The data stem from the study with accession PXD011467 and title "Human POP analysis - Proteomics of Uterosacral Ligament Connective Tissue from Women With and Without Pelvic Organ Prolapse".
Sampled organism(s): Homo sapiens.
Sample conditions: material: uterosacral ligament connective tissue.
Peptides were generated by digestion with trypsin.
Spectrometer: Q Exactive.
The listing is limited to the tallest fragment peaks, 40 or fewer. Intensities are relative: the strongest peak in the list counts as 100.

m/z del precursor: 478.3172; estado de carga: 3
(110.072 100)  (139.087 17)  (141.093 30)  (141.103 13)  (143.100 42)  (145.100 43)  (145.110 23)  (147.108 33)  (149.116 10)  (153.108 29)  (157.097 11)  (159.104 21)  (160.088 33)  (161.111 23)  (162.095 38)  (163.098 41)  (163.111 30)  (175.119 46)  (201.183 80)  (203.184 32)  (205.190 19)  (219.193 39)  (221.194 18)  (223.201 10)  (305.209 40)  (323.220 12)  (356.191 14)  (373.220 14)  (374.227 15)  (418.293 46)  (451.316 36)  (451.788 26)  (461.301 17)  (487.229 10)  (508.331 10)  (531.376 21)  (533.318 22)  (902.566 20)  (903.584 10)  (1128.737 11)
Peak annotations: y1 +R = 175.119, y3 +PT = 373.220, y5 +PK(+304.21) = 902.566, y5²⁺ = 451.788, y6²⁺ +L = 508.331, b1 +(+304.21)-I = 418.293, b2 +L = 531.376, y3-NH3 = 356.191, intact tag = 305.209
Match: (+304.21)-ILPK(+304.21)PTR
How sure: 95%
Backbone bonds with an ion: 4 of 6; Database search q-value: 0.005; Source protein: Small ribosomal subunit protein eS7 (RPS7, P62081); Protein positions: 100-106; Precursor neutral mass: 1431.930 Da; Residues the ladder does not order: P3-K4, P5-T6